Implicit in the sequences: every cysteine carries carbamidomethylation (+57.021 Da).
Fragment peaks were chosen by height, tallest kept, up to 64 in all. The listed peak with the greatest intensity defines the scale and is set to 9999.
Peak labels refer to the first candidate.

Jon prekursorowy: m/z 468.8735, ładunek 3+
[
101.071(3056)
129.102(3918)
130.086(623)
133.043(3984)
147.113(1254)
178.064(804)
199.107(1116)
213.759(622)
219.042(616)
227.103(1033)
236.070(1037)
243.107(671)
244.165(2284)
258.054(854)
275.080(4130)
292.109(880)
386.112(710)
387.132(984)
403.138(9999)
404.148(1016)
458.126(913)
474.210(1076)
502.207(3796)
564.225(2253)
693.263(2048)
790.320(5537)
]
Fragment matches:
403.138 → b3
790.320 → y6
275.080 → b2
133.043 → a1
129.102 → y1-H2O
502.207 → b4
101.071 → immonium Q
244.165 → y2
564.225 → y4
693.263 → y5
147.113 → y1
199.107 → internal PE-CO
474.210 → a4
227.103 → internal PE
387.132 → internal PEC
258.054 → b2-NH3
386.112 → b3-NH3
243.107 → internal NQ
130.086 → y1-NH3
Putative peptide: CNQVLPECCPK (99%)
Modified residues: only the fixed ones
Theoretical neutral mass: 1403.5996 Da
Source protein: SLPTX10 (A0A646QDC3)
Position in protein: 49-59
Precursor neutral mass: 1403.599 Da
Residues the ladder does not order: C1-N2

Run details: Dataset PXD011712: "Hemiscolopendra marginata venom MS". The sample was taken from Hemiscolopendra marginata. Sample details: material: whole venom; treatment: spiked with E. coli protein standards. The enzyme used for digestion was trypsin. Data acquired on Q Exactive.